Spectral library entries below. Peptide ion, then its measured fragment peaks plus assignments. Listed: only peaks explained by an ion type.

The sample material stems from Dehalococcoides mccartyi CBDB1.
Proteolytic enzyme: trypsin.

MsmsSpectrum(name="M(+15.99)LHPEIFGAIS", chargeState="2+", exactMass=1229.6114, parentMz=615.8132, MZ=[219.133, 398.186, 471.231, 506.752, 737.363, 884.441, 941.459, 948.498, 1012.493], ab=[135, 42, 84, 77, 87, 44, 330, 49, 999], annotation=["y2", "b3", "b8^2+", "b9^2+", "b6", "b7", "b8", "b9-CH4SO", "b9"])
Match confidence: 95%

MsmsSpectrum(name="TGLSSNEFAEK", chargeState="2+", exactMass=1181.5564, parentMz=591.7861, MZ=[129.103, 147.112, 159.077, 173.129, 201.124, 272.161, 276.155, 341.185, 347.192, 359.193, 494.262, 512.750, 532.257, 582.781, 623.302, 737.346, 824.379, 893.406, 911.412, 1024.496, 1081.510], ab=[23, 37, 111, 22, 44, 113, 46, 21, 86, 43, 65, 47, 41, 103, 48, 133, 335, 25, 999, 151, 103], annotation=["y1-H2O", "y1", "b2", "internal-LS-CO", "internal-LS", "b3", "y2", "b4-H2O", "y3", "b4", "y4", "y9^2+", "y10-H2O^2+", "prec-H2O^2+", "y5", "y6", "y7", "y8-H2O", "y8", "y9", "y10"])
Match confidence: 99%

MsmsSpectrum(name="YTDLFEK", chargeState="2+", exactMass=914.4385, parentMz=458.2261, MZ=[129.102, 130.087, 136.076, 147.113, 201.124, 217.082, 229.118, 233.165, 237.124, 247.108, 249.124, 258.145, 261.160, 265.119, 276.156, 277.119, 330.166, 362.135, 376.187, 380.146, 390.203, 423.224, 449.221, 477.234, 505.230, 536.309, 633.323, 634.311, 651.336, 734.374, 752.384], ab=[39, 38, 999, 65, 32, 13, 35, 13, 331, 23, 12, 93, 14, 97, 128, 52, 60, 27, 42, 45, 12, 187, 15, 31, 23, 184, 19, 14, 574, 43, 644], annotation=["y1-H2O", "y1-NH3", "Y immonium", "y1", "internal-DL-CO", "internal-TD", "internal-DL", "internal-LF-CO", "a2", "b2-H2O", "internal-FE-CO", "y2-H2O", "internal-LF", "b2", "y2", "internal-FE", "internal-TDL", "b3-H2O", "internal-DLF", "b3", "internal-LFE", "y3", "prec-H2O^2+", "internal-TDLF", "internal-DLFE", "y4", "y5-H2O", "y5-NH3", "y5", "y6-H2O", "y6"])
Match confidence: 99%

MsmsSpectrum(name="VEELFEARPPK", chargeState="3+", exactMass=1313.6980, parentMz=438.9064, MZ=[120.081, 129.102, 130.086, 147.113, 201.124, 215.139, 225.123, 229.119, 231.098, 233.165, 241.082, 243.134, 244.166, 259.093, 261.160, 277.118, 341.219, 358.162, 422.738, 479.280, 497.320, 504.257, 534.797, 543.803, 568.358, 599.317, 608.323, 679.394, 697.400, 844.469, 957.554], ab=[366, 131, 116, 182, 991, 518, 172, 394, 130, 161, 100, 154, 83, 345, 73, 124, 299, 106, 398, 268, 186, 65, 345, 260, 695, 264, 288, 107, 859, 999, 218], annotation=["F immonium", "y1-H2O", "y1-NH3", "y1", "a2", "internal-EL-CO", "internal-EL-H2O", "b2", "internal-EE-CO", "internal-LF-CO", "internal-EE-H2O", "internal-EL", "y2", "internal-EE", "internal-LF", "internal-FE", "y3", "b3", "y7^2+", "y8^2+", "y4", "internal-FEAR", "y9-H2O^2+", "y9^2+", "y5", "y10-H2O^2+", "y10^2+", "y6-H2O", "y6", "y7", "y8"])
Match confidence: 99%

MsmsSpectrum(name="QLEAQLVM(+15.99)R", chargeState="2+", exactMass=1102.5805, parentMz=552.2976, MZ=[175.119, 200.103, 201.086, 214.155, 224.140, 225.123, 242.150, 322.154, 353.182, 354.165, 357.223, 371.192, 421.223, 425.203, 470.310, 534.308, 543.295, 598.365, 645.338, 662.366, 666.345, 669.403, 733.403, 798.447, 862.450, 975.531], ab=[72, 88, 52, 352, 116, 117, 128, 127, 53, 147, 39, 51, 204, 119, 84, 311, 999, 63, 45, 189, 54, 65, 238, 149, 442, 52], annotation=["y1", "internal-AQ", "internal-EA", "a2", "b2-H2O", "b2-NH3", "b2", "y2", "b3-H2O", "b3-NH3", "y3-CH4SO", "b3", "y3", "b4-NH3", "y4-CH4SO", "y4", "prec-H2O^2+", "y5-CH4SO", "y5-NH3", "y5", "b6-NH3", "y6-CH4SO", "y6", "y7-CH4SO", "y7", "y8"])
Match confidence: 99%